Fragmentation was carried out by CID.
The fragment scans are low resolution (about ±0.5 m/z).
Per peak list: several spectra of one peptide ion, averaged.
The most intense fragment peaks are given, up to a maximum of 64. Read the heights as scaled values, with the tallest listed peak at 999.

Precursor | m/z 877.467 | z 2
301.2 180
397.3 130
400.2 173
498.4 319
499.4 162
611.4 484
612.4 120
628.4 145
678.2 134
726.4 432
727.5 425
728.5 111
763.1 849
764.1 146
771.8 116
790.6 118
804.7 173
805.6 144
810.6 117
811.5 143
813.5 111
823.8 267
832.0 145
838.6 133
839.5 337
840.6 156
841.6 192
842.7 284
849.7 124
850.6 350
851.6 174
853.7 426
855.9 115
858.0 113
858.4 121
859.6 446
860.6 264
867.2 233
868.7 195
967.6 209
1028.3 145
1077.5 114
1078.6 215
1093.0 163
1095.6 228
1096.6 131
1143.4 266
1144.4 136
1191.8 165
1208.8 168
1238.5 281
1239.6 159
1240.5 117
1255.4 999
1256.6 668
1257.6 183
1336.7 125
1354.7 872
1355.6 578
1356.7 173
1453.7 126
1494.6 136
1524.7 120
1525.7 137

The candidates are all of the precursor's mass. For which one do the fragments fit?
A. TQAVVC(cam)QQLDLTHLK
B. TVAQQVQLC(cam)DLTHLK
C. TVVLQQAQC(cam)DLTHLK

A.

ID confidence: 99%
What each peak is: y11 1354.7; y13²⁺ 763.1; y11 13C 1355.6; y5 611.4; y6 726.4; y7 839.5; y4 498.4; b10 1143.4; y9 1095.6; y9-NH3 1078.6; y8 967.6; parent-H2O²⁺ 868.7; b3 301.2; b4 400.2; y7 13C 840.6; y10²⁺ 628.4; y13 13C 1525.7; b13 1494.6; b10 13C 1144.4; y9 13C 1096.6; y3 397.3; y12 1453.7; y11-H2O 1336.7; y13 1524.7; y5 13C 612.4